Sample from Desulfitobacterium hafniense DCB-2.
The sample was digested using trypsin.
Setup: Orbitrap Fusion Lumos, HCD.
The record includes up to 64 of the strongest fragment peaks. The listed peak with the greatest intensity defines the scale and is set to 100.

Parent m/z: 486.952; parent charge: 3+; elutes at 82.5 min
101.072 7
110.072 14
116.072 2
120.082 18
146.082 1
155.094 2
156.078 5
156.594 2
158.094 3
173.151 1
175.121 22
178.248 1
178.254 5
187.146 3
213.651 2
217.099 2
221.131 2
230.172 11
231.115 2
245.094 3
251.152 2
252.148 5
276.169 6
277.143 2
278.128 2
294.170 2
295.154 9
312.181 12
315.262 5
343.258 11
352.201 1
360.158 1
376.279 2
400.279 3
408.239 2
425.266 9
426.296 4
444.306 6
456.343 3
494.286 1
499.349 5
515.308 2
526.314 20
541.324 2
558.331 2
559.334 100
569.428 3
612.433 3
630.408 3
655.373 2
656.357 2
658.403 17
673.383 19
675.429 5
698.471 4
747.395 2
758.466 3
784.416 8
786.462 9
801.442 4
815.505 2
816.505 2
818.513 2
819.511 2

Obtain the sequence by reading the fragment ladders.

At charge 3+, a precursor m/z of 486.952 gives a neutral mass of 1457.834 Da.

y series, read from the C-terminus, beginning at water plus a proton (19.018):
y1 175.121: +156.103 = R
y2 312.181: +137.060 = H
y3 425.266: +113.085 = L/I
y4 526.314: +101.048 = T
y5 673.383: +147.069 = F
y6 801.442: +128.059 = Q
Difference between MH+ and the last y ion: 657.40 = a stretch of undetermined residues

b-ion ladder, read starting at the N-terminus, from a single proton (1.007):
b1 343.258: +342.251 = L/I with the terminal +229.16
b2 444.306: +101.048 = T
b3 559.334: +115.028 = D
b4 658.403: +99.069 = V
b5 786.462: +128.059 = Q

Answer: the peptide is [TMT6plex]-ITDVQFTIHR, with calculated mass 1457.819 Da. The steps do not tell L from I, so the letters chosen there are not shown by the ladders.

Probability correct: 99%
Peak labels: 101.072: Imm-Q, 110.072: Imm-H, 120.082: Imm-F, 156.594: y2^2, 158.094: y1-NH3, 175.121: y1, 230.172: cleaved tag, 251.152: IH internal, 294.170: y2-H2O, 295.154: y2-NH3, 312.181: y2, 315.262: a1, 343.258: b1, 352.201: TIH internal, 408.239: y3-NH3, 425.266: y3, 426.296: b2-H2O, 444.306: b2, 526.314: y4, 541.324: b3-H2O, 559.334: b3, 630.408: a4, 655.373: y5-H2O, 656.357: y5-NH3, 658.403: b4, 673.383: y5, 758.466: a5, 784.416: y6-NH3, 786.462: b5, 801.442: y6